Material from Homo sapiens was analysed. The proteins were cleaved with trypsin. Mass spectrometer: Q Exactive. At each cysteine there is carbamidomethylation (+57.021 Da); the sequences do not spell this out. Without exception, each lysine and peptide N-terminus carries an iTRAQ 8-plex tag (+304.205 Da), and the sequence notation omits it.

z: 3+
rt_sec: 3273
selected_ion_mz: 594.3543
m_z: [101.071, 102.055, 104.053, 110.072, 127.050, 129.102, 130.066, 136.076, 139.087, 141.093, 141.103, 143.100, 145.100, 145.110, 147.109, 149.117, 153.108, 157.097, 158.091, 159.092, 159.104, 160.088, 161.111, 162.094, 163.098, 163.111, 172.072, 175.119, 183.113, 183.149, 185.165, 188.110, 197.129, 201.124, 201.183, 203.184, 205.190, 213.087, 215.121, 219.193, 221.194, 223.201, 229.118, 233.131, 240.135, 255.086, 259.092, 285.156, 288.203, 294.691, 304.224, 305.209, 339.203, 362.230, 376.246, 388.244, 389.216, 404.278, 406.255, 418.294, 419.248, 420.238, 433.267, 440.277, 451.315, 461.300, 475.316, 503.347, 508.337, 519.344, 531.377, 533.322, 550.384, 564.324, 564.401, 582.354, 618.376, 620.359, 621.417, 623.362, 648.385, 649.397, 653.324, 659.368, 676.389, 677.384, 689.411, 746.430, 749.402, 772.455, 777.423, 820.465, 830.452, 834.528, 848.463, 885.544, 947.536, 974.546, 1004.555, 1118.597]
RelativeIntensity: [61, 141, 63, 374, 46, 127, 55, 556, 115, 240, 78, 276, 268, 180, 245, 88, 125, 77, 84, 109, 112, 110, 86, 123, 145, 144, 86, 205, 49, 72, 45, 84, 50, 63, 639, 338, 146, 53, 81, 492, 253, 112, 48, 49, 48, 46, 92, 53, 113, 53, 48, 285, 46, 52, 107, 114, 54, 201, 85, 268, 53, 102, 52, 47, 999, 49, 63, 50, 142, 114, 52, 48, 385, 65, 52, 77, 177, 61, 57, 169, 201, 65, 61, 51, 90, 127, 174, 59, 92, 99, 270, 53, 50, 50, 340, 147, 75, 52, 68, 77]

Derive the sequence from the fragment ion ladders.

The precursor at m/z 594.3543 with charge 3+ has a neutral mass of 1780.041 Da.

Stepping through the y ions from the C-terminus, beginning from water plus a proton (19.018):
y1 451.315: +432.297 = K(+304.21)
y2 550.384: +99.069 = V
y? 834.528: +284.144 = tentatively F + H, or Q + R, order unknown
Gap between the last y ion and the whole peptide (MH+): 946.52 = an open gap

b ions in order from the N-terminus, measured from a proton (1.007):
b1 406.255: +405.248 = T with the terminal +304.21
b2 519.344: +113.089 = L/I
b3 648.385: +129.041 = E
b4 777.423: +129.038 = E
b5 848.463: +71.040 = A
b6 947.536: +99.073 = V
b7 1004.555: +57.019 = G
b8 1118.597: +114.042 = N
The last b ion falls 644.44 short of MH+ minus water, which corresponds to an open gap

Across the two ladders, b 1118.597 to the complement of y 550.384: 113.07 = L/I

The peptide comes out as TLEEAVGNIVK, calculated mass 1780.056 Da. Caveat: nothing in these steps tells L from I.

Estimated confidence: 99%
Fragment assignments: 102.06 = imm. E | 285.16 = GNI internal | 305.21 = cleaved tag | 406.26 = b1 | 451.32 = y1 | 519.34 = b2 | 550.38 = y2 | 623.36 = y9-NH3²⁺ | 648.39 = b3 | 777.42 = b4 | 820.47 = a5 | 830.45 = b5-H2O | 834.53 = y5 | 848.46 = b5 | 947.54 = b6 | 1004.56 = b7 | 1118.60 = b8